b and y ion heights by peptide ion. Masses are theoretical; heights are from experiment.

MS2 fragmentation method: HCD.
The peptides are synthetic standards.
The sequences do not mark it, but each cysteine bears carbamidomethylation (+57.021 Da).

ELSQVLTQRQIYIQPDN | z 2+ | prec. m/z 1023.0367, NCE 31
133.061   2 "y1"
243.134   1 "b2"
248.088   16 "y2"
345.140   100 "y3"
458.225   2 "b4"
473.199   13 "y4"
528.296   1 "b9^2"
557.293   2 "b5"
586.283   1 "y5"
592.325   3 "b10^2"
648.867   4 "b11^2"
670.377   2 "b6"
730.399   1 "b12^2"
749.346   2 "y6"
786.941   1 "b13^2"
1055.584   2 "b9"
1146.590   2 "y9"
1183.643   3 "b10"
1274.649   1 "y10"
1296.727   10 "b11"
1375.696   3 "y11"
1459.790   7 "b12"
1488.781   2 "y12"
1572.874   10 "b13"
1700.933   15 "b14"

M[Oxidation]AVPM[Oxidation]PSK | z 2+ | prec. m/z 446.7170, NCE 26
147.113   3 "y1"
219.080   28 "b2"
234.145   1 "y2"
288.147   7 "y5^2"
318.148   45 "b3"
331.198   27 "y3"
337.681   1 "y6^2"
373.199   1 "y7^2"
478.233   2 "y4"
562.236   2 "b5"
575.286   100 "y5"
674.354   20 "y6"
745.391   7 "y7"

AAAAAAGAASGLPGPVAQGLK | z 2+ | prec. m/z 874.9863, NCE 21
143.081   1 "b2"
147.113   2 "y1"
214.119   2 "b3"
260.197   1 "y2"
285.156   5 "b4"
317.218   6 "y3"
356.193   11 "b5"
427.230   11 "b6"
445.277   3 "y4"
484.251   11 "b7"
516.314   5 "y5"
555.289   20 "b8"
615.382   1 "y6"
626.326   18 "b9"
661.875   1 "y15^2"
697.394   2 "y16^2"
712.435   2 "y7"
713.358   12 "b10"
732.912   2 "y17^2"
768.431   1 "y18^2"
769.457   2 "y8"
770.379   7 "b11"
803.949   1 "y19^2"
866.509   100 "y9"
883.463   40 "b12"
979.594   6 "y10"
1036.615   17 "y11"
1123.647   17 "y12"
1194.684   13 "y13"
1233.659   1 "b16"
1265.721   4 "y14"
1304.696   1 "b17"
1322.743   11 "y15"
1393.780   4 "y16"
1432.754   1 "b18"
1464.817   1 "y17"
1489.776   1 "b19"
1602.860   1 "b20"

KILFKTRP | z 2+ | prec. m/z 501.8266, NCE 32
116.071   23 "y1"
242.186   14 "b2"
272.172   3 "y2"
324.695   6 "y5^2"
355.270   8 "b3"
373.219   12 "y3"
381.237   24 "y6^2"
437.779   18 "y7^2"
444.295   14 "b7^2"
501.314   39 "y4"
502.339   84 "b4"
648.383   54 "y5"
761.467   100 "y6"
874.551   29 "y7"